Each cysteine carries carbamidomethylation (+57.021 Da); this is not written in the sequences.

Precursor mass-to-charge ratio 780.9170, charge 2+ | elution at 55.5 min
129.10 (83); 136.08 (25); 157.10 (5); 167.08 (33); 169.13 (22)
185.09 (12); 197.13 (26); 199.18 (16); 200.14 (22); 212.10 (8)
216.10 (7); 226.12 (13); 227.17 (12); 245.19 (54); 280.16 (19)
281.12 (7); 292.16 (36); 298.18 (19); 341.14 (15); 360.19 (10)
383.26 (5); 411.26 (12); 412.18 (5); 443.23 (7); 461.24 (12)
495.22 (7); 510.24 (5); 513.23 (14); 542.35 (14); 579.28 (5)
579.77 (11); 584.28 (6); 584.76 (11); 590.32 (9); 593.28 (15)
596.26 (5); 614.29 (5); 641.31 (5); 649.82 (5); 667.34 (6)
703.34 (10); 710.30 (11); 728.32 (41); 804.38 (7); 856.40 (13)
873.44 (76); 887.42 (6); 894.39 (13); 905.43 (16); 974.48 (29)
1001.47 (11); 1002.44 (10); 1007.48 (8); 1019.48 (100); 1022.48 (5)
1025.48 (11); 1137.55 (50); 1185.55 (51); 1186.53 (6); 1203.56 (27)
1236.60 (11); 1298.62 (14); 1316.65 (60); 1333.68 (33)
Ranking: {"YKPQDATTNPSLIL": "firm"}
Matched intensity: 45%
Protein's organism: Sordaria macrospora
Termini: one end was not made by the enzyme
Assigned peaks: {"136.08": "imm(Y)", "227.17": "y2-H2O", "245.19": "y2", "280.16": "PSL-H2O internal", "292.16": "b2", "298.18": "PSL internal", "341.14": "PQD internal", "411.26": "PSLI internal", "412.18": "PQDA internal", "510.24": "b9++", "513.23": "PQDAT internal", "542.35": "y5", "593.28": "b11-H2O++", "614.29": "b5-H2O", "649.82": "b12-H2O++", "703.34": "b6", "804.38": "b7", "887.42": "b8-H2O", "905.43": "b8", "1001.47": "b9-H2O", "1002.44": "b9-NH3", "1019.48": "b9", "1185.55": "b11-H2O", "1186.53": "b11-NH3", "1203.56": "b11", "1316.65": "b12"}

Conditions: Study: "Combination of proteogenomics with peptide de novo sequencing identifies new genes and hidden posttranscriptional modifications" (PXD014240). Species of origin: Sordaria macrospora. The sample: strain: R19027 (wild type); genotype: wild type; genome: PRJNA391581; material: mycelium; time: 7 days; medium: BMM liquid medium; method: trypsin digestion, pH 8. Proteins were proteolysed with trypsin.